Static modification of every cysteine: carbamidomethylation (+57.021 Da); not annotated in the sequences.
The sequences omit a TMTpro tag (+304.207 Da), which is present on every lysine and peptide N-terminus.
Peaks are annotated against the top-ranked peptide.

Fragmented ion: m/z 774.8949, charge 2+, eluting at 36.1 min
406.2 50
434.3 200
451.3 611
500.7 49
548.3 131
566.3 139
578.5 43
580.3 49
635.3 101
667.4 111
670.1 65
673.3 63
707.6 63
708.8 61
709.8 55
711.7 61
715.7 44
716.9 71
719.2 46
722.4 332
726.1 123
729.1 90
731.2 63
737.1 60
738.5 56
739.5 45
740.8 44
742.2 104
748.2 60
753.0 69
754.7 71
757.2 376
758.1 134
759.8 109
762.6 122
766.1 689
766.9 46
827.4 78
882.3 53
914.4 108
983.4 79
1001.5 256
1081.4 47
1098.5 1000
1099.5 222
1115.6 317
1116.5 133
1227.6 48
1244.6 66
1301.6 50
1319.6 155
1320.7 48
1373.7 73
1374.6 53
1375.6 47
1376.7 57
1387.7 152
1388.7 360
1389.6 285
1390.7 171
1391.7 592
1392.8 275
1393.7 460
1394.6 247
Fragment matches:
1098.5: b7
766.1: precursor-18^2
451.3: y1
722.4: b4
1115.6: y7
1001.5: y6
1099.5: b7 isotope
434.3: b1
566.3: y2
1116.5: y7 isotope
548.3: b2
667.4: y3
914.4: y5
635.3: b3
827.4: y4
882.3: b5
406.2: a1
1081.4: b7-17
Putative IDs:
- ENSSCTDK, very high
Modified residues: only the fixed ones | Elemental formula: C50[13C]14H107N13[15N]4O24S | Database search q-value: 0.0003 | Organism: Homo sapiens | Residues whose order the peaks leave open: none

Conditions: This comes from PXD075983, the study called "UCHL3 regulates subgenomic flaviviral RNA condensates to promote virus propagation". The sample under study is from Homo sapiens. Experimental condition: strain: HEK293; material: streptavidin pulldown of cell lysate; extract: biotinylated proteins (BASU proximity labelling, streptavidin enrichment); mixed conditions: ZIKV sfRNA-BoxB or control RNA motif, Zika virus or mock infection. Digest: trypsin. Mass spectrometer: Q Exactive HF. Fragmentation method: CID. Fragment masses are of low resolution, good to about 0.5 m/z.